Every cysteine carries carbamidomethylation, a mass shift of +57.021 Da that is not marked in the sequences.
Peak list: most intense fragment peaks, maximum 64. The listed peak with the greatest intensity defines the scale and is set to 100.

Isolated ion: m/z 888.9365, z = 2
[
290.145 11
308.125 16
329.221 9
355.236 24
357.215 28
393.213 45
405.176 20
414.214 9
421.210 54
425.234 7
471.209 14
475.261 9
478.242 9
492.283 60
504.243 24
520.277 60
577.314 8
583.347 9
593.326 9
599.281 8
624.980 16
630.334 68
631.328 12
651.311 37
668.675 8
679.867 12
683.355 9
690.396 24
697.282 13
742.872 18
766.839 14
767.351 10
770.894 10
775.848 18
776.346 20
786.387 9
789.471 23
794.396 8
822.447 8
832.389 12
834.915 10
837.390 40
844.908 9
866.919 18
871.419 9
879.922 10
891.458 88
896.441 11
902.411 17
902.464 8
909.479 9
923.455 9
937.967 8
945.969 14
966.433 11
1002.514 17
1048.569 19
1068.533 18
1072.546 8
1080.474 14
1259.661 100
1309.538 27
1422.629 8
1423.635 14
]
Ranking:
  LLQLDNNEWFVDDR, probability 99%
Theoretical neutral mass: 1775.8479 Da; Explained intensity: 25%; Order not fixed by the main ion series: D13-R14
Annotated peaks: 290.145 -> y2 | 355.236 -> b3 | 405.176 -> y3 | 504.243 -> y4 | 583.347 -> b5 | 651.311 -> y5 | 766.839 -> y12-H2O++ | 775.848 -> y12++ | 776.346 -> y12++ isotope | 832.389 -> y13++ | 837.390 -> y6 | 879.922 -> parent-H2O++ | 923.455 -> b8-NH3 | 966.433 -> y7 | 1080.474 -> y8 | 1309.538 -> y10 | 1422.629 -> y11 | 1423.635 -> y11 isotope

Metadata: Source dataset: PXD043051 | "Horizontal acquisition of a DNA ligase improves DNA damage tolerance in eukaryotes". organism=Adineta vaga. Experimental condition: material: whole animal soluble protein extract. Proteins were proteolysed with trypsin. Recorded on timsTOF Pro.